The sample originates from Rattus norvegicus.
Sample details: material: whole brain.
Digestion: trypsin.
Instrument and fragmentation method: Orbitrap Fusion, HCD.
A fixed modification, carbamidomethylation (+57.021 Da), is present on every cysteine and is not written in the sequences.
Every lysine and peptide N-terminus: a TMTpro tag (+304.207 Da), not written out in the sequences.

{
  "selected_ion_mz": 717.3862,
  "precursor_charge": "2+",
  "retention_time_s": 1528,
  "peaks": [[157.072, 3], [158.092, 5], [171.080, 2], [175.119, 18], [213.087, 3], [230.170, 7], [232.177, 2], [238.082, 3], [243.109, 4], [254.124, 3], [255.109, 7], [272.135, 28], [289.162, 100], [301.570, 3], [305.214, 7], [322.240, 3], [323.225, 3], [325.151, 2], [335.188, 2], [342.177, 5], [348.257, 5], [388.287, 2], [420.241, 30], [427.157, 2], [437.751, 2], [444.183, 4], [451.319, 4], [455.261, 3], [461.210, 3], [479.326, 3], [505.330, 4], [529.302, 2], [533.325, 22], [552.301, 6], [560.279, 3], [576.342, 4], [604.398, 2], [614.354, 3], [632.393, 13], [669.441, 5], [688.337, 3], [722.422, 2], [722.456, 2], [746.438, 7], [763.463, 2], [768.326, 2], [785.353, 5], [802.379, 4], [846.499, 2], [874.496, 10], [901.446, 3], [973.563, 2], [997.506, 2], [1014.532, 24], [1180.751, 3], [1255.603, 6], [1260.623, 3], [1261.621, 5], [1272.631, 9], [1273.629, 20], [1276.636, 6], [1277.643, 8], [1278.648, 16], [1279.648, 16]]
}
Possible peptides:
1) DIVNQVGDNR 99%
Mods: only the fixed ones; Calculated mass: 1432.7595 Da; Cleavages seen: 8 of 9; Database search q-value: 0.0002
Fragment ions: 289.162 [y2] | 420.241 [b1] | 272.135 [y2-NH3] | 1014.532 [y9] | 533.325 [b2] | 175.119 [y1] | 632.393 [b3] | 874.496 [b5] | 746.438 [b4] | 305.214 [cleaved tag] | 158.092 [y1-NH3] | 342.177 [internal VNQ] | 785.353 [y7-NH3] | 243.109 [internal NQ] | 505.330 [a2] | 802.379 [y7] | 444.183 [y4-NH3] | 461.210 [y4] | 560.279 [y5] | 901.446 [y8] | 455.261 [internal IVNQ] | 688.337 [y6] | 997.506 [y9-NH3] | 604.398 [a3] | 846.499 [a5] | 973.563 [b6]